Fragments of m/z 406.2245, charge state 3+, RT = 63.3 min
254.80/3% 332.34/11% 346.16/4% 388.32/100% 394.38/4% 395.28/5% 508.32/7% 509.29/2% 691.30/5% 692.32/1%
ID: ELTHDIITKF (confidence 60%) / another sequence or form (confidence 40%)
Observed mass: 1215.652 Da
Peak assignments: 395.28 y3, 508.32 y4, 254.80 y4++, 691.30 b6-H2O, 346.16 b6-H2O++, 509.29 y4 isotope, 692.32 b6-H2O isotope

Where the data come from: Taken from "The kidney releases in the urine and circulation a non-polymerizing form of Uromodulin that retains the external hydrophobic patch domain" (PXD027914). Species sampled: Homo sapiens. Sample details: method: Orbitrap Fusion Lumos, chymotrypsin digest, CID. The protease here was chymotrypsin. Fragment ions were generated by CID. Low-resolution MS/MS; allow 0.5 m/z on fragment masses.